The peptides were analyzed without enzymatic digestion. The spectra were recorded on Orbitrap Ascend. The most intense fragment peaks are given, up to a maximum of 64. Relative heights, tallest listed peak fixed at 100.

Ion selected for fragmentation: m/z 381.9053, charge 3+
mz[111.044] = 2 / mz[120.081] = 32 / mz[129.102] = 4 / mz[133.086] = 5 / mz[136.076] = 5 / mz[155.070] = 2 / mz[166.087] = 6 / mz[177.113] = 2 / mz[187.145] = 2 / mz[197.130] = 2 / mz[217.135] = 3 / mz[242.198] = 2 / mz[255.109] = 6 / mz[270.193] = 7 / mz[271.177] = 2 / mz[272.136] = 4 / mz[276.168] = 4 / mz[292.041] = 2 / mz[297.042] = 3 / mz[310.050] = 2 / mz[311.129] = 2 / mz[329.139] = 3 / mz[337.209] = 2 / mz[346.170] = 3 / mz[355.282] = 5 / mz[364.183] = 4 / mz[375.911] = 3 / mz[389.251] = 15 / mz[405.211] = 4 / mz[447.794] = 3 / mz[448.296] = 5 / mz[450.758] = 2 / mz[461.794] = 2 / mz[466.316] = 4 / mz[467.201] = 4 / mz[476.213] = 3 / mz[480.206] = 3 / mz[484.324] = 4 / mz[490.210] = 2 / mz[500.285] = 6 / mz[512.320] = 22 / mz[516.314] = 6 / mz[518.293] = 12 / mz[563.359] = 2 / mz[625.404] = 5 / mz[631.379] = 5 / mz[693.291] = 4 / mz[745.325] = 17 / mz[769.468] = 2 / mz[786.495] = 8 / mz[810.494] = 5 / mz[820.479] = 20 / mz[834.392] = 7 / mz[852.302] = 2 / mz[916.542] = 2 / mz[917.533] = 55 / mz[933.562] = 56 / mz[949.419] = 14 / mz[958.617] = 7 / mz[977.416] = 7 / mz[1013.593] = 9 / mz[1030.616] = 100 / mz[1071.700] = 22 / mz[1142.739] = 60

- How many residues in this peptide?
  The peptide is 9 residues long.

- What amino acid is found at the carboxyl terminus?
  R (arginine).

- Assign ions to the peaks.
  m/z 276.168: y2
m/z 389.251: y3
m/z 337.209: y5 2+
m/z 820.479: y6
m/z 917.533: y7
m/z 1030.616: y8
m/z 450.758: y7-NH3 2+
m/z 1013.593: y8-NH3
m/z 120.081: immonium F

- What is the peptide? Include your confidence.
  ILPFQRITR [85%]; or LLPFQRITR [15%]

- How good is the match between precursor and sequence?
  Calculation gives m/z 381.9047, hence an error of +1.4 ppm.

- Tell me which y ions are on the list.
  y2, y3, y5, y6, y7 and y8.